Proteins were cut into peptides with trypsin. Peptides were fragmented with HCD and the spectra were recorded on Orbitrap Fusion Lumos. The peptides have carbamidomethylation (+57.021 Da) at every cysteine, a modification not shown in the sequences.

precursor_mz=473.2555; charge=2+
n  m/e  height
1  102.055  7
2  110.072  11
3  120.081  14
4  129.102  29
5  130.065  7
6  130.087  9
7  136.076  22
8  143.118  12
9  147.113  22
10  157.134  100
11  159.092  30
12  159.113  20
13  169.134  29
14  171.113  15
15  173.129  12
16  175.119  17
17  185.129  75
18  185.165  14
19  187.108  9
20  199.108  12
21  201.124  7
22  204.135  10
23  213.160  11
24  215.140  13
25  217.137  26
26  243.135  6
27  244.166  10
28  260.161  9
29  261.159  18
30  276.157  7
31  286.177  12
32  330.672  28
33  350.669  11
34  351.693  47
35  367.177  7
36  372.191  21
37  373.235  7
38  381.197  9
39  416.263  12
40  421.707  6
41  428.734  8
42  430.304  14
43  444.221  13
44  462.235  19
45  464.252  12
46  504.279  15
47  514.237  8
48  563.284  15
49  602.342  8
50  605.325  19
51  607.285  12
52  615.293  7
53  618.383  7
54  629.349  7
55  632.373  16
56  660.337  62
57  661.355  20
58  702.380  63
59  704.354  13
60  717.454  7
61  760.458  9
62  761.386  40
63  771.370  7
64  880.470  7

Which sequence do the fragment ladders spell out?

The precursor appears at m/z 473.2555 with charge 2+; its neutral mass is 944.496 Da.

y ions: C-terminus first, starting mass water plus a proton (19.018):
y1 147.113: +128.095 = K
y2 276.157: +129.044 = E
y3 462.235: +186.078 = W
y4 563.284: +101.049 = T
y5 660.337: +97.053 = P
y6 761.386: +101.049 = T
Gap from the last y ion to MH+: 184.12 = possibly A + L/I

b-ion series, N-terminus onward, starting at 1.007 (a proton):
b2 185.129: +184.122 = possibly A + L/I
b3 286.177: +101.048 = T

Putting the steps together: {184.122}TPTWEK. This is not a full sequence.

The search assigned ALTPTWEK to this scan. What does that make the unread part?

AL weighs 184.121, for the gap of 184.122.
Total: 944.497 Da calculated, 944.496 Da from the precursor.

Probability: 0.99
Identified fragments:
immonium E 102.06
y1-18 129.10
y1-17 130.09
y1 147.11
a2 157.13
immonium W 159.09
int(TP-28) 171.11
b2 185.13
int(TP) 199.11
int(LT) 215.14
y2 276.16
b3 286.18
y5^2 330.67
y6-18^2 372.19
y6^2 381.20
y7-18^2 428.73
y3-18 444.22
y3 462.24
precursor-18^2 464.25
y4 563.28
y5 660.34
y6 761.39